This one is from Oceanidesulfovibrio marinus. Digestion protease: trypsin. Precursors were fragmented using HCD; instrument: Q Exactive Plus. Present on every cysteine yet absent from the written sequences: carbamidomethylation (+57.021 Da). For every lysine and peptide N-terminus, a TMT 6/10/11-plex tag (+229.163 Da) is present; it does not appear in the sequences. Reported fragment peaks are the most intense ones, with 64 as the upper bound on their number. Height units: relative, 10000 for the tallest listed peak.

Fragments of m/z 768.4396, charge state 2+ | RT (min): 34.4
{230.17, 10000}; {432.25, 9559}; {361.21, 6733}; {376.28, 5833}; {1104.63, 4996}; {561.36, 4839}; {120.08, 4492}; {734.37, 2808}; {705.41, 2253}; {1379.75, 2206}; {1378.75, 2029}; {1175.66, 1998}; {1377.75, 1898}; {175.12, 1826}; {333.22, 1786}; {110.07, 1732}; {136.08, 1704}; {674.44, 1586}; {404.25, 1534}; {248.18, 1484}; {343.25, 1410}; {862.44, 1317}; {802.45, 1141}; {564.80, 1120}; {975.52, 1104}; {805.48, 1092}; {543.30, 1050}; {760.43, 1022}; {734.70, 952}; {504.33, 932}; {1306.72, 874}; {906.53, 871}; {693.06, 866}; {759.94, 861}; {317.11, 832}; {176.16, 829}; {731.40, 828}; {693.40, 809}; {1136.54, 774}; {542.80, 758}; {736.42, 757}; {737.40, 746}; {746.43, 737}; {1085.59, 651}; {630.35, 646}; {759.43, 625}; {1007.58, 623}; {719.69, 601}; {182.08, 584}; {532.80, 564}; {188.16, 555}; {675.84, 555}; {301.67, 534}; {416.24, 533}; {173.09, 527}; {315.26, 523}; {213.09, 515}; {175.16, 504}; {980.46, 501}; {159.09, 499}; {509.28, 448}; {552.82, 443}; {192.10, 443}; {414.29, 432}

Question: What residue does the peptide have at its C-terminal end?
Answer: Lysine (K).

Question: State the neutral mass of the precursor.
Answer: With 1.00728 as the proton mass, (m/z − 1.00728) × 2 = 1534.865 Da.

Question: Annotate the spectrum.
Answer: 376.28 -> y1 | 504.33 -> y2 | 561.36 -> y3 | 674.44 -> y4 | 805.48 -> y5 | 906.53 -> y6 | 1007.58 -> y7 | 1104.63 -> y8 | 552.82 -> y8++ | 1175.66 -> y9 | 361.21 -> b1 | 432.25 -> b2 | 630.35 -> b4 | 731.40 -> b5 | 862.44 -> b6 | 975.52 -> b7 | 333.22 -> a1 | 404.25 -> a2 | 759.43 -> precursor-H2O++ | 230.17 -> intact tag | 759.94 -> precursor-H2O++ isotope | 760.43 -> precursor-H2O++ 2nd isotope

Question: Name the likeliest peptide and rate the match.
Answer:
1. MAPTTMIGQK - firm

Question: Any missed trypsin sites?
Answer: Missed cleavages: none.

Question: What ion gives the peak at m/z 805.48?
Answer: The ion at m/z 805.48 is y5, corresponding to the last 5 residues (MIGQK), charge 1+.